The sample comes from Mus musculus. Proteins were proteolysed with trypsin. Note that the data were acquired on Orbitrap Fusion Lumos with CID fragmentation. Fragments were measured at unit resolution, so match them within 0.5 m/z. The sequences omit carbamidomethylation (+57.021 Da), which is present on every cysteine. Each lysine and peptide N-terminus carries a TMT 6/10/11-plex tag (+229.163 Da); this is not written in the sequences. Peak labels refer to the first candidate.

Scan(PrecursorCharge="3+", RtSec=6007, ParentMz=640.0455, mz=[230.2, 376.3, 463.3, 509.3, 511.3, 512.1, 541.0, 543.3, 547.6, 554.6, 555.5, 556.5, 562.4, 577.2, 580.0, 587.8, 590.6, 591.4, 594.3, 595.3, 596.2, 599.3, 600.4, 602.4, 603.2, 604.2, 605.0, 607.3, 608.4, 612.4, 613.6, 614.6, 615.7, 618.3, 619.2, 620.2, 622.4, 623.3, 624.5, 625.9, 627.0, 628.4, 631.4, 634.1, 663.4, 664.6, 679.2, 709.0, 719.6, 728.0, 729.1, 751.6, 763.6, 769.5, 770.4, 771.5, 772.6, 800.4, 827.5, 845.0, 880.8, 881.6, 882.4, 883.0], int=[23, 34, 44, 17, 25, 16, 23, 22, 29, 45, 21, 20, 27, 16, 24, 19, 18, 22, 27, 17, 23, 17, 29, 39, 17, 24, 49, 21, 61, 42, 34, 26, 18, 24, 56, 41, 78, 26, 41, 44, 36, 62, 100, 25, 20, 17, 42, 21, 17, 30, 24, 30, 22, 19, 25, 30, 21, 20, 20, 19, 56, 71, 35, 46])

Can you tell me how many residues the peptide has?
Peptide length = 11 residues.

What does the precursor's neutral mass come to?
1917.115 Da, calculated as (m/z − 1.00728) × 3.

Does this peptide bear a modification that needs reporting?
None.

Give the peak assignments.
m/z 376.3: y1
m/z 463.3: y2
m/z 511.3: b5++
m/z 562.4: y3
m/z 628.4: b7++
m/z 634.1: p-H2O+++
m/z 663.4: y4
m/z 679.2: b8++

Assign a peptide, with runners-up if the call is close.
{"YKPSSSFTVSK": "98%"}

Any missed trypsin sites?
No missed sites.

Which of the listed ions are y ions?
y1, y2, y3 and y4.

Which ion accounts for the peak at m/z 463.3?
What appears at m/z 463.3 is y2, namely the last 2 residues (SK), charge 1+.

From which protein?
Cysteine-rich secretory protein LCCL domain-containing 2 (Crispld2, Q8BZQ2), residues 371 to 381.